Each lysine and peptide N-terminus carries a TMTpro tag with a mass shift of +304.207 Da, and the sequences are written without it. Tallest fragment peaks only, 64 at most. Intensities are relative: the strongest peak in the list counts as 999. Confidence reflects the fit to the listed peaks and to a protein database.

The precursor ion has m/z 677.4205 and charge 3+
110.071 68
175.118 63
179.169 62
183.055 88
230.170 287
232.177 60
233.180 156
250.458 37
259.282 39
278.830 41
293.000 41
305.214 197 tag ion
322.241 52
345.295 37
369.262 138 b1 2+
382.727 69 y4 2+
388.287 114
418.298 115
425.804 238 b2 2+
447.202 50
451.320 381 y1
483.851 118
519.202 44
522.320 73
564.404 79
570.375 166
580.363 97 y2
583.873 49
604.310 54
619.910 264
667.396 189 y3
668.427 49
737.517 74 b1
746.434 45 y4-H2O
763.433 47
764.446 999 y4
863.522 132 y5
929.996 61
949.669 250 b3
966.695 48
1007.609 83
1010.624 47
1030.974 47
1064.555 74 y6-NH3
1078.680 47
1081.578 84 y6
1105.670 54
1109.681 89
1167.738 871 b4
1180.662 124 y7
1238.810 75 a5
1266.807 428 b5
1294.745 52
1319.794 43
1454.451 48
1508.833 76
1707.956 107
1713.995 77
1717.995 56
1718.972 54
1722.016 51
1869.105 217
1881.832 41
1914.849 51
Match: KLVW(+31.99)VPSEK
Conf.: 90%
PTMs: dioxidation on W4 | Formula: C76[13C]21H159N15[15N]6O24 | Backbone bonds with an ion: 8 of 8 | Protein match: Myosin-11 (Myh11, O08638) | Residues: 34-42 | Neutral mass: 2029.240 Da | Stretches of unproven order: none

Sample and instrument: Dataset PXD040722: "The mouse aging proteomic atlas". Organism(s): Mus musculus. Recorded for this sample: strain: C57BL/6J; genotype: wild type; mixed in run: ages 6, 15, 24 and 30 months. The digesting enzyme was trypsin. Spectrometer: Orbitrap Fusion Lumos.